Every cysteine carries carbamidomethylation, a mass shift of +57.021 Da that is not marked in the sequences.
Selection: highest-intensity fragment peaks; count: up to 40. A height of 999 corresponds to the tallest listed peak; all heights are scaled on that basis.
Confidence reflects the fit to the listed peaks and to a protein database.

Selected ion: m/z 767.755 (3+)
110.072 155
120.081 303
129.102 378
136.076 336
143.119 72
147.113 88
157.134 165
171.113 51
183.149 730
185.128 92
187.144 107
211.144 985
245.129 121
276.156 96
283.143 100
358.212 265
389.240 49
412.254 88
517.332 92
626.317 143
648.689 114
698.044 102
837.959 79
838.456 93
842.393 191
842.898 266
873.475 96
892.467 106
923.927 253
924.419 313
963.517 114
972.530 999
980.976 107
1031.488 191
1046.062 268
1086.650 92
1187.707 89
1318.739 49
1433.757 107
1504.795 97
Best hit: PLFPTAGLADMTAELQKKLEK
Probability: 0.99
Modifications: none; Molecular formula: C104H173N25O31S; Theoretical neutral mass: 2300.2450 Da; Backbone bonds with an ion: 13 of 20; Source protein: Signal-transducing adaptor protein 2 (STAP2, Q9UGK3); Species: Homo sapiens; Measured neutral mass: 2300.243 Da; Order not shown by the fragments: P1-L2, P4-T5, G7-L8, A13-K17
Peak labels:
110.072 155 ?
120.081 303 Imm-F
129.102 378 y1-H2O
136.076 336 ?
143.119 72 GL-CO internal
147.113 88 y1
157.134 165 LA-CO internal
171.113 51 GL internal
183.149 730 a2
185.128 92 LA internal
187.144 107 ?
211.144 985 b2
245.129 121 FP internal
276.156 96 y2
283.143 100 ?
358.212 265 b3
389.240 49 y3
412.254 88 ?
517.332 92 y4
626.317 143 ?
648.689 114 y18(3+)
698.044 102 ?
837.959 79 y15(2+)
838.456 93 y15(2+) iso1
842.393 191 ?
842.898 266 ?
873.475 96 y16(2+)
892.467 106 ?
923.927 253 ?
924.419 313 ?
963.517 114 y18-H2O(2+)
972.530 999 y18(2+)
980.976 107 ?
1031.488 191 ?
1046.062 268 y19(2+)
1086.650 92 y9
1187.707 89 y10
1318.739 49 y11
1433.757 107 y12
1504.795 97 y13

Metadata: The sample originates from Homo sapiens. Fragmentation = HCD.